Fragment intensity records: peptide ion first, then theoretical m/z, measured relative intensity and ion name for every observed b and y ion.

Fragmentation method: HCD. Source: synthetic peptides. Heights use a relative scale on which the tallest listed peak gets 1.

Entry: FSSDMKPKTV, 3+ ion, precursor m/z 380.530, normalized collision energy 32
118.086;0.29 = y1
219.134;0.28 = y2
235.108;0.12 = b2
347.229;0.17 = y3
352.212;0.11 = y6^2
409.726;0.06 = y7^2
437.167;0.09 = b4
444.282;1.00 = y4
453.242;0.07 = y8^2
496.758;0.10 = y9^2
572.377;0.35 = y5
703.417;0.20 = y6
818.444;0.25 = y7

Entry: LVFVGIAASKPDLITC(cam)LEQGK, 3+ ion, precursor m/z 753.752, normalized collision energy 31
147.113;0.10 = y1
204.134;0.15 = y2
213.160;1.00 = b2
332.193;0.23 = y3
360.228;0.64 = b3
418.203;0.04 = y7^2
459.297;0.08 = b4
461.235;0.14 = y4
516.318;0.08 = b5
542.332;0.02 = b11^2
574.320;0.07 = y5
629.402;0.03 = b6
637.326;0.07 = y11^2
701.374;0.11 = y12^2
734.350;0.13 = y6
744.890;0.13 = y13^2
780.409;0.17 = y14^2
815.927;0.32 = y15^2
835.398;0.30 = y7
872.469;0.10 = y16^2
900.980;0.61 = y17^2
948.482;0.10 = y8
950.514;0.23 = y18^2
1024.048;0.31 = y19^2
1061.566;0.06 = y9
1073.583;0.04 = y20^2
1176.593;0.03 = y10
1273.646;0.59 = y11
1401.741;0.04 = y12
1488.773;0.06 = y13
1559.810;0.03 = y14

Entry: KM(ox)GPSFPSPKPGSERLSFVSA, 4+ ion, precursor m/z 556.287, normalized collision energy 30
167.083;0.02 = b3^2
177.087;1.00 = y2
276.138;0.04 = b2
381.186;0.03 = b7^2
424.702;0.03 = b8^2
517.244;0.16 = b5
520.279;0.07 = y15^3
537.276;0.07 = b10^2
600.642;0.09 = b17^3
649.665;0.77 = b18^3
649.671;0.77 = y19^3
664.312;0.27 = b6
682.687;0.89 = b19^3
687.872;0.10 = y13^2
711.698;0.34 = b20^3
731.388;0.09 = y14^2
779.915;0.29 = y15^2
848.397;0.14 = b8
945.491;0.06 = y18^2
973.993;0.12 = b18^2
974.002;0.12 = y19^2
1149.590;0.06 = y11

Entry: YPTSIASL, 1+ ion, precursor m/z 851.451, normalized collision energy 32
132.102;0.03 = y1
219.134;0.18 = y2
261.123;0.69 = b2
290.171;0.14 = y3
362.171;0.67 = b3
403.255;0.02 = y4
449.203;1.00 = b4
490.287;0.05 = y5
562.287;0.58 = b5
591.335;0.01 = y6
633.324;0.59 = b6
688.388;0.31 = y7
720.356;0.15 = b7

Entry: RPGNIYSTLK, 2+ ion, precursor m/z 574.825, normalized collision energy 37
147.113;1.00 = y1
254.161;0.04 = b2
260.197;0.40 = y2
269.658;0.05 = b5^2
311.183;0.02 = b3
351.190;0.07 = b6^2
361.245;0.11 = y3
394.706;0.09 = b7^2
425.226;0.21 = b4
445.230;0.02 = b8^2
448.277;0.11 = y4
496.774;0.02 = y9^2
538.310;0.83 = b5
611.340;0.05 = y5
701.373;0.35 = b6
724.424;0.01 = y6
788.405;0.31 = b7
838.467;0.01 = y7
889.453;0.79 = b8
895.488;0.02 = y8
992.541;0.06 = y9
1002.537;0.25 = b9

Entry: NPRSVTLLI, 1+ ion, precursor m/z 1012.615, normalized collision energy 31
212.103;0.20 = b2
368.204;0.64 = b3
655.352;0.24 = b6
768.436;0.40 = b7
801.519;1.00 = y7
881.520;0.75 = b8
898.572;0.53 = y8

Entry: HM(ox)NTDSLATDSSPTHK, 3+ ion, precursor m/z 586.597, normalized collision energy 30
147.113;0.11 = y1
351.629;0.17 = b6^2
408.171;0.24 = b7^2
436.709;0.45 = y8^2
443.690;0.27 = b8^2
472.228;0.31 = y9^2
482.272;0.38 = y4
494.214;0.13 = b9^2
569.304;0.29 = y5
615.219;0.13 = b5
656.336;0.53 = y6
680.323;0.10 = y13^2
702.251;0.85 = b6
737.344;0.14 = y14^2
771.363;0.66 = y7
815.335;0.79 = b7
872.411;1.00 = y8
886.372;0.59 = b8
943.448;0.44 = y9

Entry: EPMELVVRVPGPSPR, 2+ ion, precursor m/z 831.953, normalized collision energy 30
175.119;0.07 = y1
272.172;0.03 = y2
588.864;0.13 = y11^2
600.270;0.01 = b5
610.331;0.13 = y6
699.338;0.02 = b6
709.399;0.05 = y7
718.906;0.03 = y13^2
767.432;1.00 = y14^2
954.508;0.01 = b8
1053.576;0.03 = b9
1391.735;0.01 = b13

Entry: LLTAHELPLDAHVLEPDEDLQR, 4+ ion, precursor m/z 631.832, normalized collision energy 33
175.119;0.33 = y1
208.634;0.06 = y3^2
227.175;0.35 = b2
266.148;0.03 = y4^2
268.663;0.01 = b5^2
303.178;0.58 = y2
328.223;0.05 = b3
330.669;0.01 = y5^2
333.184;0.07 = b6^2
389.727;0.03 = b7^2
416.262;0.90 = y3
436.709;0.71 = y7^2
437.907;0.03 = b12^3
470.930;0.02 = b13^3
531.289;1.00 = y4
536.319;0.11 = b5
582.960;0.02 = y15^3
587.827;0.02 = b11^2
656.356;0.68 = b12^2
660.331;0.79 = y5
665.362;0.41 = b6
675.836;0.07 = y11^2
703.688;0.03 = b19^3
705.891;0.52 = b13^2
709.355;0.10 = y18^3
711.355;0.07 = y12^2
733.034;0.02 = y19^3
762.433;0.30 = b14^2
766.717;0.13 = y20^3
768.868;0.04 = y13^2
775.358;0.39 = y6
778.446;0.36 = b7
804.412;0.07 = y21^3
825.410;0.03 = y14^2
826.954;0.63 = b15^2
872.411;0.60 = y7
873.936;0.22 = y15^2
930.479;0.05 = y16^2
932.994;0.11 = b17^2
995.000;0.05 = y17^2
1001.453;0.14 = y8
1055.029;0.03 = b19^2
1063.529;0.01 = y18^2
1103.609;0.07 = b10
1114.537;0.28 = y9
1174.647;0.16 = b11
1213.606;0.11 = y10
1311.706;0.02 = b12
1350.665;0.01 = y11
1410.774;0.01 = b13
1421.702;0.01 = y12

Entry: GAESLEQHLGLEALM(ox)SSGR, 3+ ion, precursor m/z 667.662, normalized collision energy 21
129.066;0.01 = b2
258.108;0.01 = b3
333.666;0.02 = y6^2
369.184;0.02 = y7^2
406.204;0.02 = y4
458.225;0.02 = b5
553.240;0.07 = y5
575.300;0.02 = y11^2
632.812;0.05 = b12^2
643.830;0.02 = y12^2
666.324;0.04 = y6
668.331;1.00 = b13^2
707.859;0.03 = y13^2
737.361;0.04 = y7
772.380;0.12 = y14^2
798.390;0.03 = b15^2
828.922;0.05 = y15^2
866.404;0.02 = y8
872.438;0.09 = y16^2
936.960;0.05 = y17^2

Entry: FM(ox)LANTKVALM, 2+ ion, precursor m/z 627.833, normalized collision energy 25
150.058;0.53 = y1
263.142;0.87 = y2
295.111;1.00 = b2
334.180;0.17 = y3
408.195;0.49 = b3
411.713;0.03 = b7^2
433.248;0.03 = y4
461.247;0.12 = b8^2
479.232;0.21 = b4
480.781;0.02 = y9^2
496.765;0.38 = b9^2
553.307;0.31 = b10^2
554.299;0.15 = y10^2
561.343;0.10 = y5
593.275;0.09 = b5
662.391;0.13 = y6
694.323;0.10 = b6
776.433;0.27 = y7
822.418;0.05 = b7
847.471;0.36 = y8
921.486;0.15 = b8
960.555;0.66 = y9
992.523;0.39 = b9
1105.607;0.15 = b10
1107.590;0.04 = y10

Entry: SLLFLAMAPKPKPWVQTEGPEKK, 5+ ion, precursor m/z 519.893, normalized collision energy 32
147.113;0.29 = y1
201.123;0.74 = b2
275.208;0.18 = y2
279.666;0.09 = y5^2
314.207;0.15 = b3
501.303;0.11 = y4
558.325;0.34 = y5
583.661;0.21 = y15^3
607.340;0.18 = y16^3
649.841;0.24 = y11^2
651.021;0.21 = y17^3
674.700;0.73 = y18^3
687.367;0.13 = y6
712.394;1.00 = y19^3
761.417;0.25 = y20^3
762.414;0.52 = y13^2
788.415;0.20 = y7
874.988;0.55 = y15^2
910.507;0.21 = y16^2
916.473;0.16 = y8
976.027;0.12 = y17^2
1011.546;0.11 = y18^2
1298.674;0.09 = y11